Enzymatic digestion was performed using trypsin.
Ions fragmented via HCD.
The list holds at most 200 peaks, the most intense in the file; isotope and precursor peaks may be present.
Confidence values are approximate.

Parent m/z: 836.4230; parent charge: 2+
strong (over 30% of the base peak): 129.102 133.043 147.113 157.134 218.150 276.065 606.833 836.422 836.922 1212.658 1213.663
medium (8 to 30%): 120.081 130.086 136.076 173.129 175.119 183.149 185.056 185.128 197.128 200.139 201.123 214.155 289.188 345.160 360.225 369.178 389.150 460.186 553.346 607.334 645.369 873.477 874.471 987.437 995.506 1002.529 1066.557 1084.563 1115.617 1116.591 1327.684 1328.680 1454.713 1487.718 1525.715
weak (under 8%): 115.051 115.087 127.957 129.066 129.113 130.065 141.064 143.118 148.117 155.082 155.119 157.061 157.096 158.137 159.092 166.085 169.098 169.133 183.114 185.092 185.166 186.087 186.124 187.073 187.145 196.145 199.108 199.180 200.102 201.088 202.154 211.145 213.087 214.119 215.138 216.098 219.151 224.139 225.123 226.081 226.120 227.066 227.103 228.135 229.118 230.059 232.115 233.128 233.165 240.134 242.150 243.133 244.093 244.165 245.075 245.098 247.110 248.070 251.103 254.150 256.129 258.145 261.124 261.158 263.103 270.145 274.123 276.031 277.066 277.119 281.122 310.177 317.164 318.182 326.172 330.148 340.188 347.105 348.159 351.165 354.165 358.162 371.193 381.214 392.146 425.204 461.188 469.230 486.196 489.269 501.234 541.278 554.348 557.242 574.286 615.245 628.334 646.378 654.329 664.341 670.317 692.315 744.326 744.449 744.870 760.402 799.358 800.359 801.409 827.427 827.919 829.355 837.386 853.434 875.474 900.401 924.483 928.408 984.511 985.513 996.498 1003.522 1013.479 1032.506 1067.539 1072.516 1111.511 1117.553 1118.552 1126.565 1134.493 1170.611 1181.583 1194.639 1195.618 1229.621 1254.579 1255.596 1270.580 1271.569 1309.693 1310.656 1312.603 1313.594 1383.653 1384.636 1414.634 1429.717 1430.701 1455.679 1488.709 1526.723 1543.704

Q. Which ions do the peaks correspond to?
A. 129.10 (y_1-H2O); 129.11 (imm. R); 130.09 (y_1-NH3); 133.04 (imm. C(cam)); 147.11 (y_1); 148.12 (y_1 13C); 157.13 (a_2); 158.14 (a_2 13C); 183.15 (int. PL-CO); 185.09 (int. DP-CO); 185.13 (b_2); 200.14 (y_2-H2O); 201.09 (int. EA); 201.12 (y_2-NH3); 211.15 (int. PL); 213.09 (int. DP); 214.12 (int. AAA); 215.14 (int. LE-CO); 218.15 (y_2); 219.15 (y_2 13C); 225.12 (int. LE-H2O); 229.12 (int. EV); 243.13 (int. LE); 248.07 (int. C[Carbamidomethyl]D-CO); 274.12 (int. LC[Carbamidomethyl]); 276.07 (int. C[Carbamidomethyl]D); 277.07 (int. C[Carbamidomethyl]D 13C); 289.19 (y_3); 317.16 (a_3); 326.17 (int. DPL); 340.19 (int. PLE); 345.16 (b_3); 358.16 (int. EEV); 360.23 (y_4); 389.15 (int. LC[Carbamidomethyl]D); 460.19 (b_4); 461.19 (b_4 13C); 469.23 (int. PLEE); 489.27 (y_5); 557.24 (b_5); 606.83 (y_11^2); 607.33 (y_11^2 13C); 628.33 (y_6-NH3); 645.37 (y_6); 664.34 (y_12^2); 670.32 (b_6); 799.36 (b_7); 800.36 (b_7 13C); 827.43 (prec-H2O^2); 827.92 (prec-NH3^2); 836.42 (prec^2); 836.92 (prec^2 13C); 873.48 (y_8); 928.41 (b_8); 984.51 (y_9-H2O); 985.51 (y_9-H2O 13C); 1002.53 (y_9); 1115.62 (y_10); 1194.64 (y_11-H2O); 1195.62 (y_11-NH3); 1212.66 (y_11); 1213.66 (y_11 13C); 1309.69 (y_12-H2O); 1310.66 (y_12-NH3); 1312.60 (b_11); 1327.68 (y_12); 1328.68 (y_12 13C); 1383.65 (b_12); 1454.71 (b_13); 1487.72 (y_13); 1488.71 (y_13 13C); 1525.72 (b_14); 1526.72 (b_14 13C)

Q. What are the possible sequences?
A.
#1 ALC[Carbamidomethyl]DPLEEVREAAAK (prob. 99%)